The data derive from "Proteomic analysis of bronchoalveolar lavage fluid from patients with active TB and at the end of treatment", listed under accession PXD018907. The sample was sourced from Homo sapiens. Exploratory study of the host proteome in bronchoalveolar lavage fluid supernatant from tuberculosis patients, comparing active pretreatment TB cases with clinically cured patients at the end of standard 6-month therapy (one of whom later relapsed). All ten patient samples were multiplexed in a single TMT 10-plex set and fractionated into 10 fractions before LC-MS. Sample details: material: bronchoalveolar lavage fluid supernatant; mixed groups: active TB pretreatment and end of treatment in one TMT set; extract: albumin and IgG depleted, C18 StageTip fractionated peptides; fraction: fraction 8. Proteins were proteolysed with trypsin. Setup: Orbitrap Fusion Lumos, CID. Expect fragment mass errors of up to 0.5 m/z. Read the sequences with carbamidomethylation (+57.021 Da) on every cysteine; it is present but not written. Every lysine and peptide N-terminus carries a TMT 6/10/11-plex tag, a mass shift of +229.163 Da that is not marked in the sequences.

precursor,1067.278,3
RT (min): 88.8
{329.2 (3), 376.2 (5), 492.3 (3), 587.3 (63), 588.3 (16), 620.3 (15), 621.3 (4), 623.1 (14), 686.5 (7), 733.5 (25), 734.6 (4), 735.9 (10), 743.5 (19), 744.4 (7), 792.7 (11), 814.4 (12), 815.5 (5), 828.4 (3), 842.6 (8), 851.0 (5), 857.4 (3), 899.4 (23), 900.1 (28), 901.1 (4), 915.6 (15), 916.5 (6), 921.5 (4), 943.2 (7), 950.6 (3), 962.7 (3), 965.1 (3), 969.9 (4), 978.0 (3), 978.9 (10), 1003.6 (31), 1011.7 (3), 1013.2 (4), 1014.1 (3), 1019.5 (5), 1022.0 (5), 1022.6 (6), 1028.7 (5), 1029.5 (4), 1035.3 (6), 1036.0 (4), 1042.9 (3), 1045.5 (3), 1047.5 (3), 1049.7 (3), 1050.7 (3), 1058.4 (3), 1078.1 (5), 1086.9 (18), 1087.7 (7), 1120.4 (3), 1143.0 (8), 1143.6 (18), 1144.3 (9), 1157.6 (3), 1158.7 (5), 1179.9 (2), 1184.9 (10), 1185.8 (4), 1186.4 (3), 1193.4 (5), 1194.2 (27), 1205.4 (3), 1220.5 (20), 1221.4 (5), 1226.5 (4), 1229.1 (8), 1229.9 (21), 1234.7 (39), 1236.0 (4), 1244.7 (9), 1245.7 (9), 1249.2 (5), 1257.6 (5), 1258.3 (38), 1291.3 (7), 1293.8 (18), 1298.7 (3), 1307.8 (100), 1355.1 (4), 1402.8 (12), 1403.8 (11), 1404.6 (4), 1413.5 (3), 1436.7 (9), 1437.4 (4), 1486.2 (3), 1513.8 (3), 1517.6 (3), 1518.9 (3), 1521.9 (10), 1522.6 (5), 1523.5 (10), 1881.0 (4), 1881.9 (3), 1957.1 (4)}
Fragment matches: {"y1 +K": 376.2, "y3 +PN": 587.3, "y4 +V": 686.5, "y5 +G": 743.5, "y6 +A": 814.4, "y7 +T": 915.6, "y8 +L": 1028.7, "y12": 1402.8, "y20^2": 1234.7, "y22^2 +QI": 1355.1, "y23^2 +Y": 1436.7, "b1 +V": 329.2, "b2 +Y": 492.3, "b3 +Q": 620.3, "b4 +I": 733.5, "b9^2": 735.9, "b10^2 +I": 792.7, "b12^2 +VD": 899.4, "b13^2 +S": 943.2, "b15^2 +AS": 1022.0, "b16^2 +E": 1086.9, "b17^2 +L": 1143.0, "b19^2 +TA": 1229.1, "b20^2 +G": 1257.6, "y8-NH3": 1011.7, "b18-H2O^2": 1184.9, "b7^2 or y10^2": 623.1, "y17^2 or b14^2": 978.9, "y10 or b7": 1244.7, "y3 M+1": 588.3, "b3 M+1": 621.3, "b4 M+1": 734.6, "y5 M+1": 744.4, "y6 M+1": 815.5, "y7 M+1": 916.5, "y8 M+1": 1029.5, "y12 M+1": 1403.8}
Peptide call: VYQIPGKPEIVDSASELTAGVPNK
Confidence in the match: 99%
PTMs: only the fixed ones | Molecular formula: C136[13C]12H242N31[15N]3O43 | Calculated monoisotopic mass: 3198.8109 Da | Cleavages seen: 16 of 23 | Protein match: Advanced glycosylation end product-specific receptor (AGER, Q15109) | Residues: 117-140 | Protein's organism: Homo sapiens | Observed mass: 3198.812 Da | Residues whose order the peaks leave open: P5-E9, V11-D12, A14-S15, P22-N23